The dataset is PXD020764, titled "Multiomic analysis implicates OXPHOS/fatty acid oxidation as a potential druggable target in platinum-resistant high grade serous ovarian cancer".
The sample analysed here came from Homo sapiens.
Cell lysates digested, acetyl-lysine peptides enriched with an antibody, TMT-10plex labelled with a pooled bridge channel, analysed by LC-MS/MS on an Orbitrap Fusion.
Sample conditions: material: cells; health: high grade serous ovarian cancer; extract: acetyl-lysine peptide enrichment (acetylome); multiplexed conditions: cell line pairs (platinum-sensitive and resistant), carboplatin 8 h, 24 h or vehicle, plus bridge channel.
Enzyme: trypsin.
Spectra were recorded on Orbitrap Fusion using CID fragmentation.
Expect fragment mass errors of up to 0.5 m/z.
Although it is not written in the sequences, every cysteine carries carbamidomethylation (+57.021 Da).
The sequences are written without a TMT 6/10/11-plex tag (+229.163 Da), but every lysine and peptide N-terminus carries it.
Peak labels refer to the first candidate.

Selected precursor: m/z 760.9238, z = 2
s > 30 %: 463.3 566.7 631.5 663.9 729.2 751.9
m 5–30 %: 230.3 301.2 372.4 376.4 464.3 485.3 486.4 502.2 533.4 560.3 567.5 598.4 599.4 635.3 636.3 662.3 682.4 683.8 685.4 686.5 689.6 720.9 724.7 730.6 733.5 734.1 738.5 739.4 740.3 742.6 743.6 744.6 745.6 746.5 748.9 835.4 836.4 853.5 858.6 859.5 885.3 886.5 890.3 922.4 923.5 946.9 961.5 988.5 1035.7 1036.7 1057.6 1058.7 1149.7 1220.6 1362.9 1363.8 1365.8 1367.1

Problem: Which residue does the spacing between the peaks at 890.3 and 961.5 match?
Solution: The gap is 71.2, which matches alanine (A), residue mass 71.0.

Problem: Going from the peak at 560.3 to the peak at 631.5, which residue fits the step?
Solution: The observed gap, 71.2, agrees with the residue mass of alanine (A), 71.0.

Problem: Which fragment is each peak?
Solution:
* 376.4 = y1
* 463.3 = y2
* 560.3 = y3
* 631.5 = y4
* 859.5 = y6
* 988.5 = y7
* 533.4 = b3
* 662.3 = b4
* 890.3 = b6
* 961.5 = b7
* 1058.7 = b8
* 733.5 = a5
* 751.9 = precursor-H2O 2+
* 464.3 = y2 13C

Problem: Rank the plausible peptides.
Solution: TAMEVEAPSK
Certainty: 98%

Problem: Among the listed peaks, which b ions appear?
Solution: b3, b4, b6, b7 and b8.

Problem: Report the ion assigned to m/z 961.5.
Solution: Peak at m/z 961.5, assigned b7: the first 7 residues (TAMEVEA), charge 1+.

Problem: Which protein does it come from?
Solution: Uncharacterized protein C11orf98 (C11orf98, E9PRG8), residues 84 to 93.

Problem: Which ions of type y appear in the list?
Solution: y1, y2, y3, y4, y6 and y7.